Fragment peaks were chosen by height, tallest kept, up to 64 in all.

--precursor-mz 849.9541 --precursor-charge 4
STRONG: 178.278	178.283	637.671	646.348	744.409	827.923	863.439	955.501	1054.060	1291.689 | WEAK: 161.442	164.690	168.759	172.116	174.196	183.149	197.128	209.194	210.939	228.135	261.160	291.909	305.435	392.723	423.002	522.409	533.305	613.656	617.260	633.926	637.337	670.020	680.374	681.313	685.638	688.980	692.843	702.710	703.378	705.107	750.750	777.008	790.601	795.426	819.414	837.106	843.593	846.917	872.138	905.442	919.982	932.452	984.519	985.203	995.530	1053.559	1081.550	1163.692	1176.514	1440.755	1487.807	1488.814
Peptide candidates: {"HAGFAASFSHLLSGLTGAIAPVPISGAAGFIETTK": "weak, 60%"}
Assigned peaks: 613.66 [b19+++], 637.34 [b20+++], 637.67 [b20+++ isotope], 646.35 [y13++], 702.71 [b22+++], 744.41 [y15++], 795.43 [y7+], 827.92 [b17++], 863.44 [b18++], 919.98 [b19++], 955.50 [b20++], 1053.56 [b22++], 1054.06 [b22++ isotope], 1081.55 [y11+], 1291.69 [y13+], 1487.81 [y15+], 1488.81 [y15+ isotope]

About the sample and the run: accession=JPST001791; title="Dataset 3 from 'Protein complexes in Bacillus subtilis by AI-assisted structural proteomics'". Sampled organism(s): Bacillus subtilis subsp. subtilis str. 168. Experimental condition: strain: 168; material: cells, soluble proteome; treatment: in-cell crosslinking with DSSO; extract: crosslinked peptides enriched by cation exchange and size exclusion chromatography. Proteolytic enzyme: trypsin. Acquisition was done on Orbitrap Fusion Lumos.